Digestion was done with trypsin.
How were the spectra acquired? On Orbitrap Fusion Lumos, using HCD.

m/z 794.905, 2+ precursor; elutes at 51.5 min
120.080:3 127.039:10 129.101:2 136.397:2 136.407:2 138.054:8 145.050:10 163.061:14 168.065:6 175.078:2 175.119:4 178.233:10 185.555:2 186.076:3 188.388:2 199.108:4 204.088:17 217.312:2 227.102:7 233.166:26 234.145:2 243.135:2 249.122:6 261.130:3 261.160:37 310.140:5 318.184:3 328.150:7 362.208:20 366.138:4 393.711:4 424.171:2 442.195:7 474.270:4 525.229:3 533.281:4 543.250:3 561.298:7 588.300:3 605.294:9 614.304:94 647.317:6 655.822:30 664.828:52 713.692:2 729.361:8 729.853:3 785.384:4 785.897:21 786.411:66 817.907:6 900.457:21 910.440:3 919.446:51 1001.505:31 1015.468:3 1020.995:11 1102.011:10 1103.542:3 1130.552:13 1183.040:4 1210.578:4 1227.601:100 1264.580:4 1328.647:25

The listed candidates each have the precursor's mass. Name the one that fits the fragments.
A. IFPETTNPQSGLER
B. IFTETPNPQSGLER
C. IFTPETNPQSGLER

C, IFTPETNPQSGLER. b and y ion matches: 11 for A, 12 for B and 15 for C.

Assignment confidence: 0.99
Peaks accounted for:
* 120.080 = imm F
* 175.119 = y1
* 199.108 = internal TP
* 227.102 = internal PE
* 233.166 = a2
* 243.135 = internal LE
* 249.122 = internal FT
* 261.160 = b2
* 310.140 = internal TPE-H2O
* 328.150 = internal TPE
* 362.208 = b3
* 393.711 = y7++
* 442.195 = internal PETN
* 474.270 = y4
* 561.298 = y5
* 588.300 = b5
* 605.294 = y11-H2O++
* 614.304 = y11++
* 655.822 = y12-H2O++
* 664.828 = y12++
* 729.361 = y13-H2O++
* 729.853 = y13-NH3++
* 785.384 = b7-H2O
* 785.897 = precursor-H2O++
* 786.411 = y7
* 900.457 = b8
* 1001.505 = y9
* 1130.552 = y10
* 1210.578 = y11-NH3
* 1227.601 = y11
* 1328.647 = y12